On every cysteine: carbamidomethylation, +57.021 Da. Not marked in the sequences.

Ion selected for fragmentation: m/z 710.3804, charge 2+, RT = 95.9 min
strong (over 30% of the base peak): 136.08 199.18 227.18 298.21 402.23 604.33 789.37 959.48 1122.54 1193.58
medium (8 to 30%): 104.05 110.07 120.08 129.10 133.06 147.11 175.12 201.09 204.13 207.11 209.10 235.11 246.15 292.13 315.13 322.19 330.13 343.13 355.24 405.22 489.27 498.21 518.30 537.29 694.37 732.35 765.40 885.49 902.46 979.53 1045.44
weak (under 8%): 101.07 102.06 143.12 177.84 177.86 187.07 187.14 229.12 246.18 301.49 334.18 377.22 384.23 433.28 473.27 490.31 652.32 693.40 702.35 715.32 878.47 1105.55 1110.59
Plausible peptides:
#1 LLAYGIGQDSPTGK (prob. 99%)
Mods: none | Formula: C63H102N16O21 | Calculated monoisotopic mass: 1418.7405 Da | Error: +4.0 ppm | Explained intensity: 68% | Bonds covered: 10 of 13 | Observed mass: 1418.746 Da | Peptide ends: one end was not made by the enzyme
Assigned peaks: Q immonium at 101.07, y1-H2O at 129.10, Y immonium at 136.08, y1 at 147.11, a2 at 199.18, y2 at 204.13, int AY-CO at 207.11, b2 at 227.18, int AY at 235.11, int AYG at 292.13, b3 at 298.21, int YGI at 334.18, y4-H2O at 384.23, y4 at 402.23, int LAYG at 405.22, y5 at 489.27, a5 at 490.31, b5 at 518.30, y7-NH3 at 715.32, y7 at 732.35, y8 at 789.37, y9 at 902.46, y10 at 959.48, y11 at 1122.54, y12 at 1193.58

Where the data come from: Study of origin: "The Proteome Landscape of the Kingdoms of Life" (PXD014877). Sample details: organism: Gallus gallus; fraction: high-pH fraction 7. The digest was prepared with trypsin. Which instrument and fragmentation? Q Exactive and HCD.